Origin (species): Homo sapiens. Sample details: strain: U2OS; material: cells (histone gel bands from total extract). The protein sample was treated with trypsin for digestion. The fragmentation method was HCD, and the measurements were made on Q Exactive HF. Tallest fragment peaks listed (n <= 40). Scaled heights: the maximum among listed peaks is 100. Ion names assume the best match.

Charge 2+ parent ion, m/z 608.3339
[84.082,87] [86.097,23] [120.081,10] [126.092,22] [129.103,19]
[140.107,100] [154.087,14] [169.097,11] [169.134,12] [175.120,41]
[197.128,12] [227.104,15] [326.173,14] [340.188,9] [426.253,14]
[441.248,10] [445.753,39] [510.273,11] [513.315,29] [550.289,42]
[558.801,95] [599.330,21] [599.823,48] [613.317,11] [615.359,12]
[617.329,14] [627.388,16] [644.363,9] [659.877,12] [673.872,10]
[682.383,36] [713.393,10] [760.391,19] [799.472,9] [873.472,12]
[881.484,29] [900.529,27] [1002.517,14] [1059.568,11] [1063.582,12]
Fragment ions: {"175.120": "y1 +R", "445.753": "y8(2+)", "510.273": "y9(2+) +E", "558.801": "y10(2+) +P", "197.128": "b2 +VP", "326.173": "b3 +E", "613.317": "y6-NH3", "760.391": "y7-NH3", "873.472": "y8-NH3", "1002.517": "y9-NH3", "550.289": "y10-NH3(2+)", "169.134": "a2", "599.330": "p-H2O(2+)", "599.823": "p-NH3(2+)", "227.104": "int PE", "340.188": "int PEL", "86.097": "imm L/I", "120.081": "imm F"}
Interpretation: VPELFANRGGR (confidence 90%)
Mods: none
Calculated mass: 1214.6520 Da
Mass error: +1.0 ppm
Intensity explained: 46%
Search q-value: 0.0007
From protein: Regulator of chromosome condensation (RCC1, P18754)
Taxon: Homo sapiens
Neutral mass: 1214.653 Da
Order taken from the database: L4-G10